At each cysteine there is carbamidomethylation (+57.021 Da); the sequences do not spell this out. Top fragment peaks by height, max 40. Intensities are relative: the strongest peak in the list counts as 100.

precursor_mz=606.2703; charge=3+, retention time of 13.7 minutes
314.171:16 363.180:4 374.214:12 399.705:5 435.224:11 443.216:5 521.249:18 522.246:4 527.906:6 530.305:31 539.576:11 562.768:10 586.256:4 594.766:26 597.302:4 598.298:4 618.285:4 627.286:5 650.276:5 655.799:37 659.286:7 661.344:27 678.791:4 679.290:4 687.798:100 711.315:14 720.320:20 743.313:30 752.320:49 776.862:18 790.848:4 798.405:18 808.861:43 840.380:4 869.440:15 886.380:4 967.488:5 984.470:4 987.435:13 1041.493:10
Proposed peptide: AELEGEM(ox)GDAHMGVQAR
Conf.: 0.80
Could also be: AEIEGEM(ox)GDAHMGVQAR (0.15)
Measured neutral mass: 1815.789 Da
Fragment matches, taking the likeliest candidate: 374.214 [y3]; 530.305 [y5]; 661.344 [y6]; 798.405 [y7]; 399.705 [y7++]; 869.440 [y8]; 435.224 [y8++]; 984.470 [y9]; 1041.493 [y10]; 521.249 [y10++]; 594.766 [y11++]; 659.286 [y12++]; 687.798 [y13++]; 752.320 [y14++]; 808.861 [y15++]; 539.576 [y15+++]; 314.171 [b3]; 443.216 [b4]; 562.768 [y11-CH4SO++]; 586.256 [y11-NH3++]; 627.286 [y12-CH4SO++]; 650.276 [y12-H2O++]; 655.799 [y13-CH4SO++]; 678.791 [y13-H2O++]; 679.290 [y13-NH3++]; 720.320 [y14-CH4SO++]; 743.313 [y14-H2O++]; 776.862 [y15-CH4SO++]

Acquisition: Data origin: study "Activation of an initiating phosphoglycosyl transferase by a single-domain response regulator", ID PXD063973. The sample was prepared from Myxococcus xanthus DK 1622. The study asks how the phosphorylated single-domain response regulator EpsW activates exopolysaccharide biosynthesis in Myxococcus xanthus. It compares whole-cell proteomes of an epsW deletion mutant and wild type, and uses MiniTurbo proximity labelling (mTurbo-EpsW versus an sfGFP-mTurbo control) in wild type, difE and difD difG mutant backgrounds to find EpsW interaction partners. The proteins had been digested by trypsin. The spectra come from Orbitrap Exploris 480, and fragmentation was by HCD.